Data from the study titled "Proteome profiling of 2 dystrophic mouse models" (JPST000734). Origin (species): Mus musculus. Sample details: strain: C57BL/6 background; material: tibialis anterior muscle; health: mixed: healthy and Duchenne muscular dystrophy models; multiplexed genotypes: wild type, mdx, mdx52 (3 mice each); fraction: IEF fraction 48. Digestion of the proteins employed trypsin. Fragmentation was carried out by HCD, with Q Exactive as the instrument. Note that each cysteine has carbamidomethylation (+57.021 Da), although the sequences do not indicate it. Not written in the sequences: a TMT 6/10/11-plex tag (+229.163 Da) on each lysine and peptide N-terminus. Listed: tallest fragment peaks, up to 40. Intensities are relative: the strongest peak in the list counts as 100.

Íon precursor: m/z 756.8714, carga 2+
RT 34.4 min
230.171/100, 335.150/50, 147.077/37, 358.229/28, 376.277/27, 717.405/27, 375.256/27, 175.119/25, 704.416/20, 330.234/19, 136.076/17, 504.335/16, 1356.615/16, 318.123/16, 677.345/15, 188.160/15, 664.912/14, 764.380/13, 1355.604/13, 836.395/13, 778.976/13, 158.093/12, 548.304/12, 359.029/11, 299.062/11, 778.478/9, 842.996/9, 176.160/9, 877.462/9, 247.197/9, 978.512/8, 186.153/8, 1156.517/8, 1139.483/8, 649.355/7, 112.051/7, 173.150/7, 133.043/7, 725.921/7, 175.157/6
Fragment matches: 175.119 is y1 +R, 335.150 is y2 +C, 836.395 is y7, 358.229 is b1 +Q, 548.304 is b2 +W(kyn), 677.345 is b3 +E, 764.380 is b4 +S, 877.462 is b5 +L, 978.512 is b6 +T, 158.093 is y1-NH3, 318.123 is y2-NH3, 330.234 is a1, 649.355 is a3, 133.043 is imm. C(cam), 230.171 is cleaved tag
Assignment: QW(kyn)ESLTAECR [90%]
Modifications: oxidation to kynurenine on W2; Molecular formula: C60[13C]4H102N17[15N]O22S; Monoisotopic mass: 1511.7241 Da; Backbone bonds with an ion: 8 of 9; Order not shown by the fragments: A7-E8